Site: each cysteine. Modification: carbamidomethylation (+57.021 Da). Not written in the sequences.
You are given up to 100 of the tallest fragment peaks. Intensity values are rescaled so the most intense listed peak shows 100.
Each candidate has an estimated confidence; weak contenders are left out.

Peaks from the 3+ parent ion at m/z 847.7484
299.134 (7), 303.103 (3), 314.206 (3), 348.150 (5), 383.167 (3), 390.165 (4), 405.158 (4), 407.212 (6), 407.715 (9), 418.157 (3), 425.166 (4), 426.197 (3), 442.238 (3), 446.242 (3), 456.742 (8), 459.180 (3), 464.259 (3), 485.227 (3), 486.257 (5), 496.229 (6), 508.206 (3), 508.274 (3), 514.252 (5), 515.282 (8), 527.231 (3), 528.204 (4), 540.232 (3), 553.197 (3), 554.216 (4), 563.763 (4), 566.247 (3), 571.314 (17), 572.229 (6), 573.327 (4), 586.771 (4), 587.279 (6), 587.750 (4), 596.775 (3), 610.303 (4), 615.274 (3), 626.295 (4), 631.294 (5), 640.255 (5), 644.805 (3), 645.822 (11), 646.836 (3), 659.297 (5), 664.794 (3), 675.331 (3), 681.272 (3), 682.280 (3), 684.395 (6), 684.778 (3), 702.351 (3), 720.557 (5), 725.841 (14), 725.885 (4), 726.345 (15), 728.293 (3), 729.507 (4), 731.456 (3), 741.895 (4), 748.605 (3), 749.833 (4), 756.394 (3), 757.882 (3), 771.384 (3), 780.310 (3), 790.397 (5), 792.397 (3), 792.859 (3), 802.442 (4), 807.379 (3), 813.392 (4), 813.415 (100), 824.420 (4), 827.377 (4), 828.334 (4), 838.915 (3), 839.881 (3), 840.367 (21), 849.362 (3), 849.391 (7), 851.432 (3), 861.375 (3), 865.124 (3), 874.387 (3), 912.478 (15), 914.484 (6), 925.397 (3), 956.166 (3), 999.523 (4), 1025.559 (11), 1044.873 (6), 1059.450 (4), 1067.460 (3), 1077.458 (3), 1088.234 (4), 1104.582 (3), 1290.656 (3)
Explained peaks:
y7+	813.42
y7++	407.21
y8+ +V	912.48
y8++	456.74
y9+ +L	1025.56
y15++	851.43
b5+	640.26
b7+ +SI	840.37
a2+	299.13
internal SIL	314.21
internal PNVDN	540.23
Putative peptide: YYPTDSIPEYSSILVPNVDNVR, probability 60%
Measured neutral mass: 2540.223 Da

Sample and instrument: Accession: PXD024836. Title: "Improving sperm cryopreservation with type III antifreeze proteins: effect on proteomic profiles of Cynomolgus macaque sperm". Recorded for this sample: organism: Macaca fascicularis; material: sperm. For digestion, trypsin was used. Instrument: timsTOF Pro.